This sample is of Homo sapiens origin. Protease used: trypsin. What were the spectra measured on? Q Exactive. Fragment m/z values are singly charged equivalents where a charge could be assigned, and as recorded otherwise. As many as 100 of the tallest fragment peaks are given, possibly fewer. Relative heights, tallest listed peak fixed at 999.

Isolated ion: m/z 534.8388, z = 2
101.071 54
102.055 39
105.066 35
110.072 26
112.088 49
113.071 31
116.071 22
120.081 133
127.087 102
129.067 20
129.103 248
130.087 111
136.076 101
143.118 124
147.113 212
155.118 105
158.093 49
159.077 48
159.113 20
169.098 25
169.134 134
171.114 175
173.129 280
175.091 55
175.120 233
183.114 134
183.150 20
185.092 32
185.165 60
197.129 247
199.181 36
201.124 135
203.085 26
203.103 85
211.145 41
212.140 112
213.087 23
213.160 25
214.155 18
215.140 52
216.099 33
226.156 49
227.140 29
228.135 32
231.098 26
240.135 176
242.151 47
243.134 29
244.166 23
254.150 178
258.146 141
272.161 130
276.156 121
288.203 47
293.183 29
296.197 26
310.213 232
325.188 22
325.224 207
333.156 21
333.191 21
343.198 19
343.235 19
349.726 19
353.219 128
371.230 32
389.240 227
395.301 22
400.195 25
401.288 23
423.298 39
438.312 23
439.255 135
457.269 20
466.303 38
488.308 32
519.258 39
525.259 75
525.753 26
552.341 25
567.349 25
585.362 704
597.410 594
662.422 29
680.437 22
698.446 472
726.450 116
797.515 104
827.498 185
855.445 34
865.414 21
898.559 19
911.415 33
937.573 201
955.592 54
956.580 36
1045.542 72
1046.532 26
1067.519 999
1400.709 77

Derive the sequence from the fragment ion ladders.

From precursor m/z 534.8388 and charge 2+, the neutral mass comes to 1067.663 Da.

y series | from C-terminus | start H2O + H+ (19.018):
y1 147.113: +128.095 = K
y2 276.156: +129.043 = E
y3 389.240: +113.084 = L/I
y4 488.308: +99.068 = V
y5 585.362: +97.054 = P
y6 698.446: +113.084 = L/I
y7 797.515: +99.069 = V
y8 898.559: +101.044 = T
y9 955.592: +57.033 = G
Last y -> MH+ (whole peptide): 113.08 = L/I

b series (read from the N-terminus; start 1.007, a proton):
b2 171.114: +170.107 = maybe A + V, or G + L/I; order not shown
b3 272.161: +101.047 = T
b4 371.230: +99.069 = V
b? 680.437: +309.207 = a stretch that the mass alone does not identify
Delta mass, final b ion to full peptide (MH+ minus water): 370.22 = a stretch that the mass alone does not identify

Sequence matched: LGTVLPVIEK (theoretical mass 1067.659 Da). The masses do not tell L from I, so that choice is not read from the ladders.

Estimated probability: 99%
Peak annotations: 102.06 imm. E | 129.10 y1-H2O | 130.09 y1-NH3 | 143.12 a2 | 147.11 y1 | 171.11 b2 | 244.17 a3 | 254.15 b3-H2O | 258.15 y2-H2O | 272.16 b3 | 276.16 y2 | 293.18 y5^2 | 310.21 internal-VLP | 343.24 a4 | 349.73 y6^2 | 353.22 b4-H2O | 371.23 b4 | 389.24 y3 | 423.30 internal-LPVI | 439.26 internal-PVIE | 466.30 b5-H2O | 488.31 y4 | 567.35 y5-H2O | 585.36 y5 | 662.42 b7-H2O | 680.44 b7 | 698.45 y6 | 797.52 y7 | 898.56 y8 | 937.57 y9-H2O | 955.59 y9